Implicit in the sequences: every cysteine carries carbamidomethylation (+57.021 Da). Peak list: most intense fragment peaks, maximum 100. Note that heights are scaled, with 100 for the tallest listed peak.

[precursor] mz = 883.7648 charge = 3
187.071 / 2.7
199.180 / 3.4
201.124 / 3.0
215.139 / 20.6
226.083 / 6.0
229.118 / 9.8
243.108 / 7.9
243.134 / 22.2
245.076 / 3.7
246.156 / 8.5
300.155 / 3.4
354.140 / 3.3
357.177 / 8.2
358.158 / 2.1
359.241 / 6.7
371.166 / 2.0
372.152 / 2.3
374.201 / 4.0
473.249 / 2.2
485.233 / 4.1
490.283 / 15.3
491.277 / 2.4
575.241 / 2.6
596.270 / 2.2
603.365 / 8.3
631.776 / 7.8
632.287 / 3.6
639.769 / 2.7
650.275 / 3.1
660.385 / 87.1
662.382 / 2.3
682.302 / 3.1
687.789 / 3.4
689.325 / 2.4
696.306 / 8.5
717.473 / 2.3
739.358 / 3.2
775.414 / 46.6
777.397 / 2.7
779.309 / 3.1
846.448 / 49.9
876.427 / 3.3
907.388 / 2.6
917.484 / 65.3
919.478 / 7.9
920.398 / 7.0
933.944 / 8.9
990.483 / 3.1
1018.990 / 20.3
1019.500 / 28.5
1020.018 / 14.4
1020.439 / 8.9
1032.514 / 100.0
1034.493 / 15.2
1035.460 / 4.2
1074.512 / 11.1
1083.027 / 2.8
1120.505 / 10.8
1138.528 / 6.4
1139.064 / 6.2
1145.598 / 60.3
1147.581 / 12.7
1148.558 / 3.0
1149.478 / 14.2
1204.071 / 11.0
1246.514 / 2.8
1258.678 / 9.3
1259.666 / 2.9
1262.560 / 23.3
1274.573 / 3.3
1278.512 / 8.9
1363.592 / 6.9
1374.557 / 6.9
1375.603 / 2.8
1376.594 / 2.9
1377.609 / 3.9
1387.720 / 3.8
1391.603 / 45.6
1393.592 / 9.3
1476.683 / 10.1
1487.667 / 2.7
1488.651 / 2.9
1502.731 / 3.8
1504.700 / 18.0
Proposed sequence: IENQQGIDNIDEIIDAADGIMIAR plus a sodium ion in place of a proton (+21.982 Da), site not determined (85%)
Protein: Pyruvate kinase (pyk, A0AAX1K3G1); Organism: Streptococcus mutans; Measured neutral mass: 2648.273 Da
Fragment assignments: 1032.514 y10, 660.385 y6, 917.484 y9, 1145.598 y11, 846.448 y8, 775.414 y7, 1391.603 b12, 1019.500 y19^2+ M+1, 1262.560 b11, 243.134 b2, 215.139 a2, 1018.990 y19^2+, 1504.700 b13, 490.283 y4, 1074.512 y20-NH3^2+, 1204.071 y22^2+, 1476.683 a13, 229.118 int(ID), 1258.678 y12, 933.944 y17^2+, 246.156 y2, 603.365 y5, 357.177 b3, 243.108 int(NQ), 920.398 b8, 359.241 y3, 485.233 b4, 1387.720 y13, 245.076 int(DE), 300.155 int(IDA), 354.140 int(ENQ-H2O), 990.483 y18^2+, 201.124 int(ID-CO), 1083.027 y20^2+, 187.071 int(DA), 1487.667 b13-NH3, 372.152 int(ENQ), 473.249 y4-NH3, 596.270 b5-NH3, 358.158 int(IDE), 371.166 int(NQQ)

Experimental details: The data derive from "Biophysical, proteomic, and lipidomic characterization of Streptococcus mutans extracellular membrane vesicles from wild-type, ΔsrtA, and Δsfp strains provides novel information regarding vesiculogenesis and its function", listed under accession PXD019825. Sampled organism(s): Streptococcus mutans serotype C. The sample: material: cytoplasmic membrane; medium: Terleckyj defined medium; genotype: sfp deletion. Digestion of the proteins employed trypsin. Data were collected on Q Exactive HF.